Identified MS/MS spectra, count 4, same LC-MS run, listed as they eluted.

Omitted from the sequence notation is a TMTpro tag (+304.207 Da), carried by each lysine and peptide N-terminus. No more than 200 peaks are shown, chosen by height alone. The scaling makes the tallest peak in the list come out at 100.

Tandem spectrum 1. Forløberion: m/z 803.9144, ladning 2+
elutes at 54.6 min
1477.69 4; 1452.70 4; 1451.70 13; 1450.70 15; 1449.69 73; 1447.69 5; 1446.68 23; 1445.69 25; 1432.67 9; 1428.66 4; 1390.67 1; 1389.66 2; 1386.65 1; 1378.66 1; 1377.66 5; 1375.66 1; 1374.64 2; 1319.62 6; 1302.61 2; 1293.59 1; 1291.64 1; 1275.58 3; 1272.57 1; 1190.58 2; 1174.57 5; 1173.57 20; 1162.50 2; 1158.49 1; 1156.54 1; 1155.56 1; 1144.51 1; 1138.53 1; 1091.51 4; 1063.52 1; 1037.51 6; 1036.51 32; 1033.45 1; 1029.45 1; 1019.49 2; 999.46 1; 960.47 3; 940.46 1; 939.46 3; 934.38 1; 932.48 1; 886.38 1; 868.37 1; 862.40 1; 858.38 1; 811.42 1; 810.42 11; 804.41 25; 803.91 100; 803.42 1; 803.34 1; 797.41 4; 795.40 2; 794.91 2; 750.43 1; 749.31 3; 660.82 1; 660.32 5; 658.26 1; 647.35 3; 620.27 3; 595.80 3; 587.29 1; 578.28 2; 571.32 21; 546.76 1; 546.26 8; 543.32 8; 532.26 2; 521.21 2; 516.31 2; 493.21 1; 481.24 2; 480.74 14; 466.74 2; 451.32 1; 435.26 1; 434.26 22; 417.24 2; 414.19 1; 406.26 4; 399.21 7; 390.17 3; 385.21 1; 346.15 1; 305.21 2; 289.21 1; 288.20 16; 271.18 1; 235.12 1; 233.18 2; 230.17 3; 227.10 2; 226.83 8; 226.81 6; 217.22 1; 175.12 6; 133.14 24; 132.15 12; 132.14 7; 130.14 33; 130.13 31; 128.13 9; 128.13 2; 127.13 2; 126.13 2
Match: EHPEYMVELR [99%]
Theoretical neutral mass: 1605.8146 Da
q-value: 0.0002
Fragment ions: tag reporter = 126.13, tag reporter = 127.13, tag reporter = 128.13, tag reporter = 128.13, tag reporter = 130.13, tag reporter = 130.14, tag reporter = 132.14, tag reporter = 132.15, tag reporter = 133.14, y1 = 175.12, internal PE = 227.10, internal HP = 235.12, y2-NH3 = 271.18, y2 = 288.20, y2 isotope = 289.21, cleaved tag = 305.21, internal PEY = 390.17, a1 = 406.26, y3 = 417.24, b1 = 434.26, b1 isotope = 435.26, b5++ = 480.74, b5++ isotope = 481.24, y4 = 516.31, internal PEYM = 521.21, a2 = 543.32, b6++ = 546.26, b6++ isotope = 546.76, b2 = 571.32, y9-H2O++ = 578.28, y9++ = 587.29, b7++ = 595.80, internal PEYMV = 620.27, y5 = 647.35, b8++ = 660.32, b8++ isotope = 660.82, internal PEYMVE = 749.31, parent-H2O++ = 794.91, parent-NH3++ = 795.40, b4 = 797.41, parent++ = 803.91, parent++ isotope = 804.41, y6 = 810.42, y6 isotope = 811.42, a5 = 932.48, y7 = 939.46, y7 isotope = 940.46, b5 = 960.47, y8-NH3 = 1019.49, y8 = 1036.51, y8 isotope = 1037.51, a6 = 1063.52, b6 = 1091.51, y9-H2O = 1155.56, y9-NH3 = 1156.54, y9 = 1173.57, y9 isotope = 1174.57, b7 = 1190.58, a8 = 1291.64, b8 = 1319.62

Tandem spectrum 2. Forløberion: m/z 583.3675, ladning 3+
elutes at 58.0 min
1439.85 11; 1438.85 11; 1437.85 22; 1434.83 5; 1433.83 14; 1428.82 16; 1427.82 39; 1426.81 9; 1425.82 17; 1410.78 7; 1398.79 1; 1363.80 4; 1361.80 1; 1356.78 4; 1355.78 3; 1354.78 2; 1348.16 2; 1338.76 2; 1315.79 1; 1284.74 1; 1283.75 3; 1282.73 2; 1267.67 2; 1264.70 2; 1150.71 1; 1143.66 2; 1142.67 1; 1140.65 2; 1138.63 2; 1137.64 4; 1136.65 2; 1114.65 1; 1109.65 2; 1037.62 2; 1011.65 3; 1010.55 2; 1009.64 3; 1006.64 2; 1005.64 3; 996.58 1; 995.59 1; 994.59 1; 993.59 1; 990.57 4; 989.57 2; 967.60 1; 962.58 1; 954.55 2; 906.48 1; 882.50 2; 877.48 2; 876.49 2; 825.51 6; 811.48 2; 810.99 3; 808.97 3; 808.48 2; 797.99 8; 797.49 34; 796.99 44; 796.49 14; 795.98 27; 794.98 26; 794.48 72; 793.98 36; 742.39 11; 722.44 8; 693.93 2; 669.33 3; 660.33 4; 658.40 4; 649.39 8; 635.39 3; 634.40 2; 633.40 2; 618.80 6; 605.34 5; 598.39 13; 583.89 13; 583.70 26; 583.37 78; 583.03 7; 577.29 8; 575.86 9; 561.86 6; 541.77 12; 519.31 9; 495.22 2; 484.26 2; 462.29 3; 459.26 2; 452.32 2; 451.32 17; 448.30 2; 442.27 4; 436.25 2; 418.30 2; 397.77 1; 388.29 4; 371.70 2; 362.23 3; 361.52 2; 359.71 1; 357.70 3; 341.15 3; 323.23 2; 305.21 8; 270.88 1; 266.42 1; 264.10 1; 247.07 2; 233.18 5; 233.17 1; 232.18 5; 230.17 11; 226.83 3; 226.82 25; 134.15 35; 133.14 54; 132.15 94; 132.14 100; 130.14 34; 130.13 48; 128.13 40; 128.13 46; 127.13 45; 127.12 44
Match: GKENLFK [90%]
Theoretical neutral mass: 1747.0814 Da
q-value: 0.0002
Fragment ions: tag reporter = 127.12, tag reporter = 127.13, tag reporter = 128.13, tag reporter = 128.13, tag reporter = 130.13, tag reporter = 130.14, tag reporter = 132.14, tag reporter = 132.15, tag reporter = 133.14, tag reporter = 134.15, cleaved tag = 305.21, b1 = 362.23, b2++ = 397.77, y1 = 451.32, y1 isotope = 452.32, b3++ = 462.29, b4++ = 519.31, b5++ = 575.86, parent+++ = 583.37, parent+++ isotope = 583.70, y2 = 598.39, b6++ = 649.39, y6++ = 693.93, y4 = 825.51, y5 = 954.55, b4 = 1037.62, b5 = 1150.71

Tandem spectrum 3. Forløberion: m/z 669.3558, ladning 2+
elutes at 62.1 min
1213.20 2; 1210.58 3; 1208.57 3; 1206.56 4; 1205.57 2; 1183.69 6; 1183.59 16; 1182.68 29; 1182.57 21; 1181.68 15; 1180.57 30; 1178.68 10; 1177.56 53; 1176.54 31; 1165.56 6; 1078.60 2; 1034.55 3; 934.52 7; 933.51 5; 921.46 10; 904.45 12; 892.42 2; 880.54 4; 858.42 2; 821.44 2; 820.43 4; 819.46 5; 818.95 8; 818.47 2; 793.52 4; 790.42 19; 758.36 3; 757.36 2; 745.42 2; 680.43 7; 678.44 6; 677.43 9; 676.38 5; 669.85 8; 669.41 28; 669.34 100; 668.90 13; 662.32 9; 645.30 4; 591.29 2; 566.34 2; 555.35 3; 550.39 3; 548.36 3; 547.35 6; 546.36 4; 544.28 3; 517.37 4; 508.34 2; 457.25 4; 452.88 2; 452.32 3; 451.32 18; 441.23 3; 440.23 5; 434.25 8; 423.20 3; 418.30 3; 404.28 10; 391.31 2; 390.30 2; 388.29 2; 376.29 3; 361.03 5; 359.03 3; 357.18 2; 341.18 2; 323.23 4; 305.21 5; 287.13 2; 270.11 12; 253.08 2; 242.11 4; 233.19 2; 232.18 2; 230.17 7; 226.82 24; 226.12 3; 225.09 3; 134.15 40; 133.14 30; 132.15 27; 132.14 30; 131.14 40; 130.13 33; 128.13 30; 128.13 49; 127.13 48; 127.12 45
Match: ELENMIER [90%]
Theoretical neutral mass: 1336.6981 Da
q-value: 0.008
Fragment ions: tag reporter = 127.12, tag reporter = 127.13, tag reporter = 128.13, tag reporter = 128.13, tag reporter = 130.13, tag reporter = 131.14, tag reporter = 132.14, tag reporter = 132.15, tag reporter = 133.14, tag reporter = 134.15, y2-NH3 = 287.13, cleaved tag = 305.21, b1 = 434.25, y5-NH3 = 645.30, y5 = 662.32, b3 = 676.38, b4 = 790.42, y7 = 904.45, b5 = 921.46, b6 = 1034.55
Further peaks fit a co-eluting peptide: VIYLSPQGR, 2+, precursor 668.90. Ions: y4 = 457.25, y5 = 544.28, b3 = 680.43, y7 = 820.43, b5 = 880.54, y8 = 933.51

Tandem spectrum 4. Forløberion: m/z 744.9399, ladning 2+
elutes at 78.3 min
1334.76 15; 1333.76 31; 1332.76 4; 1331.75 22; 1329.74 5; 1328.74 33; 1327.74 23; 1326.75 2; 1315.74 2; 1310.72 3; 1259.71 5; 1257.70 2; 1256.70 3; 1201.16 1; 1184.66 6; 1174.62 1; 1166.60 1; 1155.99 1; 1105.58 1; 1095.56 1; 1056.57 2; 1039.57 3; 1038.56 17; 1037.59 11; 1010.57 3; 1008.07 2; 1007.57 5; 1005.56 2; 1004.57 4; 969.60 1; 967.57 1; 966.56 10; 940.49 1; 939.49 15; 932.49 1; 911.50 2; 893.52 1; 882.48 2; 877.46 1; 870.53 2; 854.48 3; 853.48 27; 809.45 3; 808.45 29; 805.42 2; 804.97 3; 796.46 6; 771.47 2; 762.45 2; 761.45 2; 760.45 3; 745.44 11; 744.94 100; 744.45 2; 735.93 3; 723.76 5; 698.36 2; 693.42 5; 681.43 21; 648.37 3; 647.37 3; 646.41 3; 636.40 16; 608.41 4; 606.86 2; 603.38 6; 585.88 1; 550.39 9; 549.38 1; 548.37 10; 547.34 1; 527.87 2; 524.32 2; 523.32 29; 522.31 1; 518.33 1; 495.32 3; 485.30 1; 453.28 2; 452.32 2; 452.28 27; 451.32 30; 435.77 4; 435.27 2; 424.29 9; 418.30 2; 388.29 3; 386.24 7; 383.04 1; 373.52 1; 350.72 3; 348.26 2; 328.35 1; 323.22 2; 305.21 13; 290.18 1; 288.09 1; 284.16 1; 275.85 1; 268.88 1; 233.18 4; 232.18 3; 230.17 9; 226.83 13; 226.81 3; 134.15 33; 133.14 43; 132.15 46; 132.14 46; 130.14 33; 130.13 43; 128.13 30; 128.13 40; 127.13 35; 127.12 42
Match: FAIGDMVK [99%]
Theoretical neutral mass: 1487.8667 Da
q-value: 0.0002
Fragment ions: tag reporter = 127.12, tag reporter = 127.13, tag reporter = 128.13, tag reporter = 128.13, tag reporter = 130.13, tag reporter = 130.14, tag reporter = 132.14, tag reporter = 132.15, tag reporter = 133.14, tag reporter = 134.15, cleaved tag = 305.21, a1 = 424.29, y1 = 451.32, b1 = 452.28, y1 isotope = 452.32, b1 isotope = 453.28, a2 = 495.32, b2 = 523.32, b2 isotope = 524.32, y2 = 550.39, a3 = 608.41, b3 = 636.40, y3 = 681.43, b4 = 693.42, parent-H2O++ = 735.93, parent++ = 744.94, parent++ isotope = 745.44, y4 = 796.46, b5 = 808.45, b5 isotope = 809.45, y5 = 853.48, y5 isotope = 854.48, a6 = 911.50, b6 = 939.49, b6 isotope = 940.49, y6 = 966.56, y6 isotope = 967.57, a7 = 1010.57, y7 = 1037.59, b7 = 1038.56, b7 isotope = 1039.57

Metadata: In terms of species, the sample is from Bdellovibrio bacteriovorus HD100. Sample details: strain: HD100 and K-12 MG1655; material: cell pellet; genotype: wild type; medium: Ca/HEPES buffer. Protease for the digest: trypsin. Mass spectrometer: Orbitrap Fusion Lumos.